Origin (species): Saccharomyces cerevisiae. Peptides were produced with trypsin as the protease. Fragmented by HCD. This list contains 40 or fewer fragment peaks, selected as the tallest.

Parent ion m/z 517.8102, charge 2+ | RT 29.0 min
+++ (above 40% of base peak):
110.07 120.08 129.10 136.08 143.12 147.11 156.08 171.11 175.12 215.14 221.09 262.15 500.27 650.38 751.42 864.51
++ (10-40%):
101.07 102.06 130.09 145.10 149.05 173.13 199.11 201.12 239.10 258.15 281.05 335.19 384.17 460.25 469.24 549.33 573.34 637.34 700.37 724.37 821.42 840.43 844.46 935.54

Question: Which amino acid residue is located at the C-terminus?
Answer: Lysine [K].

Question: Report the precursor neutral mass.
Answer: From (m/z − 1.00728) × 2 we get 1033.606 Da.

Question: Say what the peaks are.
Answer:
147.11  y1
335.19  y3
549.33  y5
650.38  y6
751.42  y7
864.51  y8
935.54  y9
171.11  b2
129.10  y1-18
130.09  y1-17
143.12  a2

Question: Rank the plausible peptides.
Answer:
1. VALTTTLTSK | confident, 99%

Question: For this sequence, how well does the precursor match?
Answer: The theoretical value, m/z 517.8082, yields a relative error of +3.8 ppm.